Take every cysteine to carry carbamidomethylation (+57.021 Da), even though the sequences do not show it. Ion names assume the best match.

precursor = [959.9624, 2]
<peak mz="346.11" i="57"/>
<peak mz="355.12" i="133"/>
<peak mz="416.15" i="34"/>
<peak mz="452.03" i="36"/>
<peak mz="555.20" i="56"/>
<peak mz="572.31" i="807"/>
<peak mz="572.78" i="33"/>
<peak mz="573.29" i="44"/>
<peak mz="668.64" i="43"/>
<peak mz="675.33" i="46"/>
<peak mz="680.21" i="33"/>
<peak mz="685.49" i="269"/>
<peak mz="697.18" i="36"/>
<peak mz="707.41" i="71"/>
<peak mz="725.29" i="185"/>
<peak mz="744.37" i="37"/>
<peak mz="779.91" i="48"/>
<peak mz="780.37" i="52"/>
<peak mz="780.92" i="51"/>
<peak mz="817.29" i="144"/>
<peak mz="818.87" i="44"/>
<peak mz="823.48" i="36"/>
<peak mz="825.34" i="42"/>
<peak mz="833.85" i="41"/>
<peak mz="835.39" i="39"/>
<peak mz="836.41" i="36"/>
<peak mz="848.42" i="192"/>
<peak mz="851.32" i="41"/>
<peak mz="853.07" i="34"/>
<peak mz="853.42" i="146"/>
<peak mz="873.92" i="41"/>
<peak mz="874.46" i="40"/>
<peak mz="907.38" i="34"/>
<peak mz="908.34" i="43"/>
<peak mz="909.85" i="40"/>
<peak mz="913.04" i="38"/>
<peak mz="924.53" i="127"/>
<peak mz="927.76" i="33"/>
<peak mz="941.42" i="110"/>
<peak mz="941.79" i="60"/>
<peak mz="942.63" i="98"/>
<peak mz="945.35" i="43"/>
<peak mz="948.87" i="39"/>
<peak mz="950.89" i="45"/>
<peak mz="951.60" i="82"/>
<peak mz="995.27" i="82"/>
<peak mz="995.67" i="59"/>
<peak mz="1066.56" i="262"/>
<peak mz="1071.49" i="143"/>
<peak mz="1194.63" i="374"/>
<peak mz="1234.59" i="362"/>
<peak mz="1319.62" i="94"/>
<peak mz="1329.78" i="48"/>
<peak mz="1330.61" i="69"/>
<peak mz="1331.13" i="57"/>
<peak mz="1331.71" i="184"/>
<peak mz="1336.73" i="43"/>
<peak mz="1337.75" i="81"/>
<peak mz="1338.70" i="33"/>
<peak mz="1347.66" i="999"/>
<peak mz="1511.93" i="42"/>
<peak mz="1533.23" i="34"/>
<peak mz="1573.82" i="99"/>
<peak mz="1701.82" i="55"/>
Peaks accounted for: y3 = 346.11, y5 = 572.31, y6 = 685.49, y7 = 848.42, y8 = 995.67, y9 = 1066.56, y11 = 1194.63, y12 = 1331.71, y15++ = 817.29, b7 = 725.29, b9 = 853.42, b10 = 924.53, b11 = 1071.49, b12 = 1234.59, b13 = 1347.66, b15 = 1573.82, b16 = 1701.82, b7-H2O = 707.41, b9-H2O = 835.39, b10-NH3 = 907.38, b13-H2O = 1329.78, b13-NH3 = 1330.61, a13 = 1319.62
Possible identities: {"IGDTSNHGAAFYLPEQAK": "99%"}
Modified residues: none
Share of listed intensity explained: 70%
Bonds covered: 10 of 17
From protein: GH16 domain-containing protein (AB1Y20_021127, A0AB34JIR1)
Protein's organism: Prymnesium parvum
Measured neutral mass: 1917.910 Da
Order taken from the database: I1-D3, T4-N6, G8-A9, P14-E15, A17-K18

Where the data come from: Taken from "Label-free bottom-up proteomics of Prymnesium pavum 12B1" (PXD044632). The sample derives from Prymnesium parvum. Digestion enzyme: trypsin. Mass spectrometer Orbitrap Fusion, fragmentation CID. Fragment masses are of low resolution, good to about 0.5 m/z.